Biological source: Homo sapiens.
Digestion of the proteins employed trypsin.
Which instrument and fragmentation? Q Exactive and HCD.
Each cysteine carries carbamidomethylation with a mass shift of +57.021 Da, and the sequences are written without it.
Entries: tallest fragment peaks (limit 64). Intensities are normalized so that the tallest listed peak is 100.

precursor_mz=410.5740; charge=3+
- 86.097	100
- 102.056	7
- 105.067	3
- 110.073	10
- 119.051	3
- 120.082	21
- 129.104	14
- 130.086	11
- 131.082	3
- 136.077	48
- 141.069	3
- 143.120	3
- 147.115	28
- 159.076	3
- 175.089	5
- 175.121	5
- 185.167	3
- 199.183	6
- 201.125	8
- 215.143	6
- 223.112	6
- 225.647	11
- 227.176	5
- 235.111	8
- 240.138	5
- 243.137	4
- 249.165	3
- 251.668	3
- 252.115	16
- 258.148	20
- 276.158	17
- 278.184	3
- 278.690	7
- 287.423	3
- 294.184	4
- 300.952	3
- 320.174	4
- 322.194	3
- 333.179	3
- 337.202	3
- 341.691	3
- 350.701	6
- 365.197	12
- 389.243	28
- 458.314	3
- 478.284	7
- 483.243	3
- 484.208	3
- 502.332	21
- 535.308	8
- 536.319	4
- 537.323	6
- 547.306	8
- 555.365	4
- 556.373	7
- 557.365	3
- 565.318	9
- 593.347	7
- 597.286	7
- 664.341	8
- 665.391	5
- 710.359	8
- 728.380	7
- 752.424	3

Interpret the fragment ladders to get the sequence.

A neutral mass of 1228.700 Da follows from the precursor at m/z 410.5740 with charge 3+.

Beginning at water plus a proton (19.018), read the y ions from the C-terminus:
y1 147.115: +128.097 = K
y2 276.158: +129.043 = E
y3 389.243: +113.085 = L/I
y4 502.332: +113.089 = L/I
y5 665.391: +163.059 = Y
y6 752.424: +87.033 = S
Going from the last y ion to the whole peptide (MH+): 477.28 = a gap, left open

b ladder from the N-terminus, baseline proton = 1.007:
b? 252.115: +251.108 = a gap (could be H + N, in either order)
b? 365.197: +113.082 = L/I
b? 478.284: +113.087 = L/I
b? 565.318: +87.034 = S
b? 728.380: +163.062 = Y

The steps fix <gap 251.108>LLSYLLEK, where a mass stands for residues that they leave open. Read L as L or I.

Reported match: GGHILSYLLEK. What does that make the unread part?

251.108 = GGH (calculated 251.102)
Whole peptide: calculated 1228.682 Da, measured 1228.700.

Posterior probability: 0.98
Peak labels:
86.097 → L/I immonium
102.056 → E immonium
110.073 → H immonium
129.104 → y(1)-H2O
130.086 → y(1)-NH3
136.077 → Y immonium
147.115 → y(1)
199.183 → int. IL-CO
201.125 → int. LS
215.143 → int. LE-CO
227.176 → int. IL
243.137 → int. LE
251.668 → y(4) 2+
252.115 → b(3)
258.148 → y(2)-H2O
276.158 → y(2)
337.202 → a(4)
365.197 → b(4)
389.243 → y(3)
478.284 → b(5)
502.332 → y(4)
537.323 → a(6)
547.306 → b(6)-H2O
565.318 → b(6)
665.391 → y(5)
710.359 → b(7)-H2O
728.380 → b(7)
752.424 → y(6)